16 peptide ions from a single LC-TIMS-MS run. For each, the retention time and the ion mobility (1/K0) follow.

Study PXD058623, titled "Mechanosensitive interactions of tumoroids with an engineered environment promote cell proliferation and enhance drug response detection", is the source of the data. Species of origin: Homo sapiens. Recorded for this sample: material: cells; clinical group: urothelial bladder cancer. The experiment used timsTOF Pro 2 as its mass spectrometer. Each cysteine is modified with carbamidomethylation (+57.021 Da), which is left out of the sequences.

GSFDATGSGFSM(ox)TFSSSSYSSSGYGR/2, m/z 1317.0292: 30.1 min, 1/K0 1.236
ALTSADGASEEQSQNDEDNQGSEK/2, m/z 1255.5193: 8.9 min, 1/K0 1.201
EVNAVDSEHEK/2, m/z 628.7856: 6.0 min, 1/K0 0.906
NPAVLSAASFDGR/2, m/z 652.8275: 26.2 min, 1/K0 0.964
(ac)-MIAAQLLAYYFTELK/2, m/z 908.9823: 42.5 min, 1/K0 1.178
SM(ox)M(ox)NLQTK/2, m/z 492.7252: 5.8 min, 1/K0 0.800
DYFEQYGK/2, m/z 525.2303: 20.3 min, 1/K0 0.835
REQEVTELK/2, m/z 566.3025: 8.5 min, 1/K0 0.862
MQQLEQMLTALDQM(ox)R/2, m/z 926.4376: 39.5 min, 1/K0 1.097
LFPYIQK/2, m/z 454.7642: 27.7 min, 1/K0 0.776
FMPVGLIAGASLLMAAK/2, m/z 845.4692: 42.3 min, 1/K0 1.104
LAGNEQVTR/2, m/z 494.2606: 7.6 min, 1/K0 0.788
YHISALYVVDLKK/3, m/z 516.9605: 28.3 min, 1/K0 0.802
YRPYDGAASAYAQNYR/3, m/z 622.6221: 17.3 min, 1/K0 0.906
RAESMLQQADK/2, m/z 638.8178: 9.6 min, 1/K0 0.906
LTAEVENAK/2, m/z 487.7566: 9.4 min, 1/K0 0.780